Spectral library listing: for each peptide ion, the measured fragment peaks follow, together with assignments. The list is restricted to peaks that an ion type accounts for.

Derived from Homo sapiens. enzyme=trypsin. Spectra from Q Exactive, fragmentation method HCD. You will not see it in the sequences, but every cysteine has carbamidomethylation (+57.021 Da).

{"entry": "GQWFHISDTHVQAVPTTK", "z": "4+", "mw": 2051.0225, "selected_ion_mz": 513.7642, "peakList": [[843.498, 148, "y8+"], [838.405, 83, "b7-H2O+"], [767.415, 86, "y14++"], [744.427, 169, "y7+"], [727.403, 85, "y7-NH3+"], [698.878, 166, "y13++"], [642.335, 148, "y12++"], [616.370, 160, "y6+"], [545.329, 78, "y5+"], [541.306, 197, "y10++"], [511.940, 160, "y14+++"], [490.782, 85, "y9++"], [471.214, 159, "internal WFH"], [453.209, 120, "internal HISD"], [446.262, 832, "y4+"], [428.252, 154, "y4-H2O+"], [349.209, 99, "y3+"], [338.182, 79, "internal HIS"], [299.172, 86, "internal VQA"], [285.135, 278, "internal FH"], [257.139, 233, "internal FH-CO"], [251.151, 172, "internal HI"], [248.161, 255, "y2+"], [239.114, 187, "internal TH"], [230.151, 102, "y2-H2O+"], [223.156, 164, "internal HI-CO"], [199.108, 79, "internal PT"], [186.088, 488, "b2+"], [181.098, 81, "internal PT-H2O"], [169.061, 595, "b2-NH3+"], [159.092, 316, "W immonium"], [147.113, 386, "y1+"], [130.087, 281, "y1-NH3+"], [129.103, 408, "y1-H2O+"], [120.081, 252, "F immonium"], [110.072, 1000, "H immonium"], [101.072, 111, "Q immonium"]]}
Conf.: confident, 99%

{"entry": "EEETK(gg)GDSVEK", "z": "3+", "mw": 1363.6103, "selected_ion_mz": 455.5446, "peakList": [[634.306, 653, "y6+"], [616.292, 113, "y6-H2O+"], [577.285, 133, "y5+"], [471.172, 144, "b4-H2O+"], [462.256, 336, "y4+"], [375.226, 91, "y3+"], [370.126, 139, "b3-H2O+"], [276.156, 290, "y2+"], [259.093, 136, "b2+"], [258.145, 369, "y2-H2O+"], [241.082, 803, "b2-H2O+"], [231.098, 243, "a2+"], [147.113, 423, "y1+"], [130.087, 247, "y1-NH3+"], [129.103, 558, "y1-H2O+"], [102.056, 1000, "a1+"]]}
Conf.: confident, 99%

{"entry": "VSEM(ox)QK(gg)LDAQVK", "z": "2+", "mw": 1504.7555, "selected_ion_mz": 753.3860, "peakList": [[1190.619, 103, "y9+"], [1126.621, 85, "y9-CH4SO+"], [1043.590, 202, "y8+"], [1026.562, 210, "y8-NH3+"], [1025.570, 76, "y8-H2O+"], [915.529, 460, "y7+"], [833.381, 102, "b6+"], [721.391, 178, "parent-CH4SO++"], [703.853, 192, "y11++"], [673.390, 1000, "y6+"], [671.852, 134, "y11-CH4SO++"], [651.330, 180, "y10-H2O++"], [595.815, 351, "y9++"], [591.246, 92, "b5+"], [563.814, 115, "y9-CH4SO++"], [560.305, 804, "y5+"], [513.784, 147, "y8-NH3++"], [513.291, 79, "y8-H2O++"], [492.177, 84, "internal SEM(ox)Q"], [463.188, 96, "b4+"], [445.278, 976, "y4+"], [414.198, 108, "internal DAQV"], [374.240, 191, "y3+"], [364.118, 103, "internal SEM(ox)"], [357.213, 166, "y3-NH3+"], [356.230, 237, "y3-H2O+"], [346.108, 76, "internal SEM(ox)-H2O"], [316.151, 190, "b3+"], [315.131, 153, "internal DAQ"], [298.140, 316, "b3-H2O+"], [277.086, 127, "internal EM(ox)"], [276.102, 146, "internal M(ox)Q"], [259.075, 114, "internal EM(ox)-H2O"], [246.182, 822, "y2+"], [228.171, 115, "y2-H2O+"], [217.082, 126, "internal SE"], [200.104, 169, "internal AQ"], [199.071, 84, "internal SE-H2O"], [187.108, 263, "b2+"], [187.072, 78, "internal DA"], [169.098, 208, "b2-H2O+"], [159.113, 194, "a2+"], [147.113, 908, "y1+"], [130.087, 419, "y1-NH3+"], [129.103, 442, "y1-H2O+"], [102.056, 173, "E immonium"], [101.072, 186, "Q immonium"]]}
Conf.: confident, 99%

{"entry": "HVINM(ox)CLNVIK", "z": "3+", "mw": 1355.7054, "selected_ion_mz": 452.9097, "peakList": [[586.393, 133, "y5+"], [487.235, 74, "internal CLNV"], [473.310, 190, "y4+"], [464.263, 300, "b4+"], [350.220, 134, "b3+"], [332.208, 120, "b3-H2O+"], [327.204, 146, "internal VIN"], [306.153, 218, "b5++"], [260.197, 295, "y2+"], [237.135, 299, "b2+"], [209.140, 279, "a2+"], [147.113, 551, "y1+"], [133.044, 167, "C(cam) immonium"], [130.087, 396, "y1-NH3+"], [129.103, 471, "y1-H2O+"], [110.072, 1000, "H immonium"]]}
Conf.: confident, 99%